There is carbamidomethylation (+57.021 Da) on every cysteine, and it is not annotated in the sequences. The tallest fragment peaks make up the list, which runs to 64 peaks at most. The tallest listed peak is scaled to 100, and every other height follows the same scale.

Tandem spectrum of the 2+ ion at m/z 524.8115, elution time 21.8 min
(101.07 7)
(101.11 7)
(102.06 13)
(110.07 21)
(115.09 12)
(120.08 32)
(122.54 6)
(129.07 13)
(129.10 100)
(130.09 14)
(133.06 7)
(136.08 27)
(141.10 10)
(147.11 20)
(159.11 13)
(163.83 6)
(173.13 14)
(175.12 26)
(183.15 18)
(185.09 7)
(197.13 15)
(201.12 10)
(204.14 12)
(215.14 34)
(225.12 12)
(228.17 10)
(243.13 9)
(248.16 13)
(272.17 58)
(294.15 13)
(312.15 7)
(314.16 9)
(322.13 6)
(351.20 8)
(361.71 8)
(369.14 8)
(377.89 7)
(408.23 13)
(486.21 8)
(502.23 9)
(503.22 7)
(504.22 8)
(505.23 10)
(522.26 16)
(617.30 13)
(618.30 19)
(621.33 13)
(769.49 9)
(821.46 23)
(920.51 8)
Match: KVTVVNGFGK (0.99)
PTMs: none
Formula: C48H81N13O13
Theoretical neutral mass: 1047.6077 Da
Precursor error: +0.7 ppm
Share of listed intensity explained: 37%
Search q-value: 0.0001
Protein's organism: Vibrio anguillarum
Observed mass: 1047.608 Da
Order not fixed by the main ion series: T3-V4
Peak annotations:
  101.11 a1
  120.08 imm. F
  129.10 y1-H2O
  130.09 y1-NH3
  147.11 y1
  204.14 y2
  228.17 b2
  351.20 y3
  408.23 y4
  505.23 y5-NH3
  522.26 y5
  621.33 y6
  821.46 y8
  920.51 y9

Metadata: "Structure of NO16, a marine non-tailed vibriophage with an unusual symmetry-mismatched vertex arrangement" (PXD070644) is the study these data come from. The study covers Vibrio anguillarum and Elsinorevirus NO16. The sample: material: SDS-PAGE gel band (60 kDa) of purified phage preparation; extract: in-gel trypsin digestion. The digesting enzyme was trypsin. Instrument and fragmentation method: Orbitrap Exploris 240, HCD.